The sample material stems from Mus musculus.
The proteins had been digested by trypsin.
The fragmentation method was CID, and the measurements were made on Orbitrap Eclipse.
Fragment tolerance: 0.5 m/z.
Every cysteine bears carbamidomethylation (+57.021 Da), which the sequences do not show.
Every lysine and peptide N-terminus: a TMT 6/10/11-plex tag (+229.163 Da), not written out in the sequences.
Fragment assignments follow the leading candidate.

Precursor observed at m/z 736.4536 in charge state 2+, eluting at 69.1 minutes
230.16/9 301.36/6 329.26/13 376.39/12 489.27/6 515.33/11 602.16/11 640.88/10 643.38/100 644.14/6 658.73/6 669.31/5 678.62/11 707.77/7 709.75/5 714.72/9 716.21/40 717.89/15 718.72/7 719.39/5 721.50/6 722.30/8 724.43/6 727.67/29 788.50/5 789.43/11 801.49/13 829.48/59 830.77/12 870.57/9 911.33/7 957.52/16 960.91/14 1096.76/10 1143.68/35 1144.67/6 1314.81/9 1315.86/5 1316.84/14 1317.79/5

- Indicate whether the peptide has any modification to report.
  No modification to report.

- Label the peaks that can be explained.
  y1 +K 376.39, y2 +L 489.27, y4 +PG 643.38, y6 +NI 870.57, y7 +S 957.52, y8 +W 1143.68, b1 +V 329.26, b2 +W 515.33, b3 +S 602.16, b4 +N 716.21, b5 +I 829.48, b8 +PGL 1096.76, a1 301.36, a5 801.49, parent-H2O++ 727.67, y8 isotope 1144.67

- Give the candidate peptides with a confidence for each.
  {"VWSNIPGLK": "confident"}

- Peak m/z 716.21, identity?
  m/z 716.21 represents b4, namely the first 4 residues (VWSN), charge 1+.

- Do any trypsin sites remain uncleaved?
  None present.

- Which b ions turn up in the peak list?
  b1, b2, b3, b4, b5 and b8.

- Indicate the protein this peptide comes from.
  DNA (cytosine-5)-methyltransferase 3-like (Dnmt3l, Q9CWR8), residues 359 to 367.